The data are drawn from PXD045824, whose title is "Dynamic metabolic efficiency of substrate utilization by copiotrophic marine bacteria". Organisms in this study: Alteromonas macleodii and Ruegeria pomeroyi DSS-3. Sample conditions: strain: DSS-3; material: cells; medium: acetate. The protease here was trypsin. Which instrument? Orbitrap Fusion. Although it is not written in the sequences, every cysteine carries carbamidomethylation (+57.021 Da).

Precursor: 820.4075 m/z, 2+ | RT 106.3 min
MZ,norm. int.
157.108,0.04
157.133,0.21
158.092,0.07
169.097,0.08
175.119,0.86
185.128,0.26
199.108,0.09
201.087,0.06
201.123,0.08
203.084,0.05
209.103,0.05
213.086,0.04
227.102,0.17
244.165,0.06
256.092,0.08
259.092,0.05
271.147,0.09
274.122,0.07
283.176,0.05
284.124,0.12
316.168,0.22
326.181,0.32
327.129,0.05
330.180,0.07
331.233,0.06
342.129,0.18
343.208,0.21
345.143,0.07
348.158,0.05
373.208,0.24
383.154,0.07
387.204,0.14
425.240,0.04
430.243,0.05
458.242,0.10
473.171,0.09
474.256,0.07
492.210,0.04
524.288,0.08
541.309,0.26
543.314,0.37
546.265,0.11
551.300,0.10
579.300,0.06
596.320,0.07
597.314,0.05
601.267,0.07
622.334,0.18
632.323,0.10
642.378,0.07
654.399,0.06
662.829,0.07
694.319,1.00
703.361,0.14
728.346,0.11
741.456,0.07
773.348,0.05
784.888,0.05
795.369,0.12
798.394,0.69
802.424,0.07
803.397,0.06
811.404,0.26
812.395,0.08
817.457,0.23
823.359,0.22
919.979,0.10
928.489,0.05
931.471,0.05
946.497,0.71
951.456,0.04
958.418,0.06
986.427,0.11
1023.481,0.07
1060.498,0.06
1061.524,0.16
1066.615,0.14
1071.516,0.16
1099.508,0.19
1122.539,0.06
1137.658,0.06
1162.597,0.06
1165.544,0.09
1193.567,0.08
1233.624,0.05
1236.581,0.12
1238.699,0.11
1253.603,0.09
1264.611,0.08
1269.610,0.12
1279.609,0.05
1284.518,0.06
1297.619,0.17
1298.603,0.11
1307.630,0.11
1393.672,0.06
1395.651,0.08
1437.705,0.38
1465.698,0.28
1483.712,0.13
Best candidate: unknown